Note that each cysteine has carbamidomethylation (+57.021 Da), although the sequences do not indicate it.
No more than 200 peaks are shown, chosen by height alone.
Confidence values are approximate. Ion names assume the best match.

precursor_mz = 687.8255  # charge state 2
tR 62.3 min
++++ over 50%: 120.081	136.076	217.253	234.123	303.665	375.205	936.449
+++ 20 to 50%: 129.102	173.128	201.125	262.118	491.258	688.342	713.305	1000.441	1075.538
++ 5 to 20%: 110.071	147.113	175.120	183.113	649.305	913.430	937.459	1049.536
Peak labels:
y1 +R 175.120
y6 713.305
y8 +TV 913.430
y9 +S 1000.441
b2 +NF 262.118
b3 +L 375.205
y6-CH4SO 649.305
y10-CH4SO 1049.536
a2 234.123
internal LS-CO 173.128
internal LS-H2O 183.113
internal LS 201.125
immonium F 120.081
immonium Y 136.076
Sequence: NFLSTVGNYM[+15.9949]GR
Confidence: 90%
Could also be: none
Formula: C59H91N17O19S
Precursor mass error: -2.4 ppm
Intensity explained: 57%
Cleavages seen: 5 of 11

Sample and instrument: The sample material stems from Streptococcus mutans serotype C. Protease: trypsin. Note that the instrument was Q Exactive HF.